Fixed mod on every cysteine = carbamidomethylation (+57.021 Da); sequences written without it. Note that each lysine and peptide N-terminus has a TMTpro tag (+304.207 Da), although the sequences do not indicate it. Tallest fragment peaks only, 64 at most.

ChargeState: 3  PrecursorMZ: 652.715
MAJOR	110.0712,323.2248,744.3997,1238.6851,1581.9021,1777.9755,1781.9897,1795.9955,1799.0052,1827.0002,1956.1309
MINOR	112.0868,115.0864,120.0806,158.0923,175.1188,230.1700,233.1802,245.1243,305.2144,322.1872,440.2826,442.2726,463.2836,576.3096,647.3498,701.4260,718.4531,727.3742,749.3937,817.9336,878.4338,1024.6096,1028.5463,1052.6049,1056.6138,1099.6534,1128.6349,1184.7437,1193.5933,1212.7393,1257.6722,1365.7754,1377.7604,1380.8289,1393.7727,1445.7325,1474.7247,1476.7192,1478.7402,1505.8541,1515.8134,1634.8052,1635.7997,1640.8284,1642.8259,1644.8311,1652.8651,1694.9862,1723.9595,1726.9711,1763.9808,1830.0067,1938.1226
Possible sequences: {"ASVRPLNGLPASGGLSR": "firm, 99%"}
Mods: only the fixed ones | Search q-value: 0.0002 | Residues the ladder does not order: A1-S2, V3-R4, P5-L6, N7-G8, S12-G14
Labelled peaks: 175.1188 = y1; 576.3096 = y6; 647.3498 = y7; 744.3997 = y8; 1028.5463 = y11; 1238.6851 = y13; 463.2836 = b2; 718.4531 = b4; 1099.6534 = b8; 1212.7393 = b9; 1380.8289 = b11; 1581.9021 = b14; 1694.9862 = b15; 158.0923 = y1-NH3; 245.1243 = y2-NH3; 727.3742 = y8-NH3; 1377.7604 = y14-NH3; 701.4260 = b4-NH3; 1184.7437 = a9; 1956.1309 = parent; 112.0868 = imm. R-NH3; 305.2144 = cleaved tag

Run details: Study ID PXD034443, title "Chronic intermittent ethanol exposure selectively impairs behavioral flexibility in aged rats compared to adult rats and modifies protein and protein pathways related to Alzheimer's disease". The sample was prepared from Rattus norvegicus. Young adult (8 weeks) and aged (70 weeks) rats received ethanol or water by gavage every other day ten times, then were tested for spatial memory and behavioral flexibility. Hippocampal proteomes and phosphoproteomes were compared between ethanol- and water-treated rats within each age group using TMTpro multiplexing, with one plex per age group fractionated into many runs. The sample: material: hippocampus; time: aged (70 weeks old at start); tmt mix: ethanol gavage and water gavage rats; fraction: 10. Digestion was done with trypsin. The measurements were made on Q Exactive HF.